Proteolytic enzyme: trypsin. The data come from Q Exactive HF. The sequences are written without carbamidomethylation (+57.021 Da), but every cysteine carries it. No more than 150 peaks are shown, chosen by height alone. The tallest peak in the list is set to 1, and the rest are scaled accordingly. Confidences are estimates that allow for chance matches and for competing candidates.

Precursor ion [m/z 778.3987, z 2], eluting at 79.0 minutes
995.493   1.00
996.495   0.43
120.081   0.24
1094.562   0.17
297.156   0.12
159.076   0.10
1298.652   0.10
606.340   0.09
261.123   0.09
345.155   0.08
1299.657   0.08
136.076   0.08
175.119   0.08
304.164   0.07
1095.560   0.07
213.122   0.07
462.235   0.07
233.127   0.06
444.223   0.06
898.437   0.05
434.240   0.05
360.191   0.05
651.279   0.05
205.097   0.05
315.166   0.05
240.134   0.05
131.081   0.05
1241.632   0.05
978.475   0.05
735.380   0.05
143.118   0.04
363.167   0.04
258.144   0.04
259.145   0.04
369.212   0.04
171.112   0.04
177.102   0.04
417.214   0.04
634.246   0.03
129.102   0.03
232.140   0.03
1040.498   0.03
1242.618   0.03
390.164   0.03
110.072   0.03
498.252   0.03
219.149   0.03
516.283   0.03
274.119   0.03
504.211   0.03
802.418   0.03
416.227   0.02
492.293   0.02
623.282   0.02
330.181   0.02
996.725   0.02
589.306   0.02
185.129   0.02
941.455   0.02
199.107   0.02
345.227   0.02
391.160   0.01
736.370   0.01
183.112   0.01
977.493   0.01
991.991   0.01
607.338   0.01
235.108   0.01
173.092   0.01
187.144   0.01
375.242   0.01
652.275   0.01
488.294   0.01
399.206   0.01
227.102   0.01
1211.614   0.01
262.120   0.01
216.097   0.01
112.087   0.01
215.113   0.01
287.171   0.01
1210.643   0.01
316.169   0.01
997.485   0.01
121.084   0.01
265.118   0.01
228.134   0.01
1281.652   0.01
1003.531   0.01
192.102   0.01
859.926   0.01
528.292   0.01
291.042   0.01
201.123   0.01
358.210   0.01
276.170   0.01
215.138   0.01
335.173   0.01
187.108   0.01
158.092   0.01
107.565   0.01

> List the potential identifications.
SAVGFVPYENFIGR
ID confidence: 99%

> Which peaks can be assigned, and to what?
112.087 imm R-NH3
120.081 imm F
121.084 imm F isotope
131.081 a2
136.076 imm Y
143.118 int AV-CO
158.092 y1-NH3
159.076 b2
171.112 int AV
175.119 y1
177.102 int GF-CO
205.097 int GF
215.113 y2-NH3
228.134 int AVG
232.140 y2
233.127 int PY-CO
240.134 b3-H2O
258.144 b3
261.123 int PY
262.120 int NF
287.171 a4
297.156 b4-H2O
304.164 int VGF
315.166 b4
316.169 b4 isotope
345.227 y3
360.191 int VPY
390.164 int PYE
391.160 int ENF
434.240 a5
444.223 b5-H2O
462.235 b5
492.293 y4
498.252 y8²⁺
504.211 int PYEN
589.306 y5-NH3
606.340 y5
607.338 y5 isotope
651.279 int PYENF
735.380 y6
898.437 y7
977.493 y8-H2O
978.475 y8-NH3
995.493 y8
996.495 y8 isotope
1094.562 y9
1095.560 y9 isotope
1241.632 y10
1298.652 y11
1299.657 y11 isotope

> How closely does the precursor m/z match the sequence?
The calculated value is m/z 778.3988, and the resulting error is -0.1 ppm.

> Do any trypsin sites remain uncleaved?
None.

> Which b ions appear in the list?
b2, b3, b4 and b5.